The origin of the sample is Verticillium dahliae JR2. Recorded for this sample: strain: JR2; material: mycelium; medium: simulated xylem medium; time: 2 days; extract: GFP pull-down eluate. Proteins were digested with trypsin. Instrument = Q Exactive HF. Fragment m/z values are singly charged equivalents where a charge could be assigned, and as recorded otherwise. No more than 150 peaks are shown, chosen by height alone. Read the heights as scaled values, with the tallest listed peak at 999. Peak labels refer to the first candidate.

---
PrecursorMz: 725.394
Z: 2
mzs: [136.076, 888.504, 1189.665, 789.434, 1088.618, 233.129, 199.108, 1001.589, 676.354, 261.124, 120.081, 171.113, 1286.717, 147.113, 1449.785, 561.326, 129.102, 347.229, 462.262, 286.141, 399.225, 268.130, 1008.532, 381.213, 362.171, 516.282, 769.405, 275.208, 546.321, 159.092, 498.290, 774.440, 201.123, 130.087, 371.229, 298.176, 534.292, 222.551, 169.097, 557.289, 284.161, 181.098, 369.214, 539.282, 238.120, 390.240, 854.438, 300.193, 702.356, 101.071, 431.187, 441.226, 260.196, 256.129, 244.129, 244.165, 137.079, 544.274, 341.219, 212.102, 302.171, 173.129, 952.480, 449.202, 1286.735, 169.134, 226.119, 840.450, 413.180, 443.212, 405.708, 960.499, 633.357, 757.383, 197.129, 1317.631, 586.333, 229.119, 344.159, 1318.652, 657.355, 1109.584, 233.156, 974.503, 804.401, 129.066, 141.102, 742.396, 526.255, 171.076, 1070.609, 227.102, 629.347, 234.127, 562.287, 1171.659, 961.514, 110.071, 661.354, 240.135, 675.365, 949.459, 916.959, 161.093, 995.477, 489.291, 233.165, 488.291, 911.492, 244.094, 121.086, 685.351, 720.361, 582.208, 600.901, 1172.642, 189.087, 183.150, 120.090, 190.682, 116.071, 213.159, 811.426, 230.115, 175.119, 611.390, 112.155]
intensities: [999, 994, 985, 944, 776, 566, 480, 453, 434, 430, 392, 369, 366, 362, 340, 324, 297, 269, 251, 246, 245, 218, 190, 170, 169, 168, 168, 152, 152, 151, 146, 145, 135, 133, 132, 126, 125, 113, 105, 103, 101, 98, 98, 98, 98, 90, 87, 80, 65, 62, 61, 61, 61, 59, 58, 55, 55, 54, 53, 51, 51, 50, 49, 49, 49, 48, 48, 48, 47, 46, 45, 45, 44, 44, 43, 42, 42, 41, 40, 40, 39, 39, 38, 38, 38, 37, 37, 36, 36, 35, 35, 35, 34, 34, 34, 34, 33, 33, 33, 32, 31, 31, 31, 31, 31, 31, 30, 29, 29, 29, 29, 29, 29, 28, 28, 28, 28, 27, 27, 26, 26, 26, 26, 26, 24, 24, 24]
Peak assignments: 129.102 = y1-H2O | 130.087 = y1-NH3 | 136.076 = immonium Y | 137.079 = immonium Y 13C | 147.113 = y1 | 161.093 = TS-CO internal | 171.076 = TS-H2O internal | 171.113 = PT-CO internal | 173.129 = SL-CO internal | 181.098 = PT-H2O internal | 189.087 = TS internal | 199.108 = PT internal | 201.123 = SL internal | 213.159 = LV internal | 229.119 = LD internal | 233.129 = a2 | 260.196 = y2 | 261.124 = b2 | 268.130 = PTS-H2O internal | 284.161 = TSL-H2O internal | 286.141 = PTS internal | 300.193 = SLV internal | 302.171 = TSL internal | 344.159 = b3-H2O | 347.229 = y3 | 362.171 = b3 | 399.225 = PTSL internal | 443.212 = LDVD internal | 449.202 = b4 | 498.290 = PTSLV internal | 534.292 = a5 | 544.274 = b5-H2O | 561.326 = y5 | 562.287 = b5 | 586.333 = y11-H2O 2+ | 633.357 = a6 | 661.354 = b6 | 676.354 = y6 | 774.440 = b7 | 789.434 = y7 | 888.504 = y8 | 1001.589 = y9 | 1070.609 = y10-H2O | 1088.618 = y10 | 1171.659 = y11-H2O | 1172.642 = y11-NH3 | 1189.665 = y11 | 1286.717 = y12 | 1449.785 = precursor
Peptide call: YPTSLVLDVDSLK - very strong
Chemical formula: C66H108N14O22 | Calculated monoisotopic mass: 1448.7763 Da | Share of listed intensity explained: 70% | Bond coverage: 11 of 12 | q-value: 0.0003 | Peptide ends: one end was not made by the enzyme | Order taken from the database: V9-D10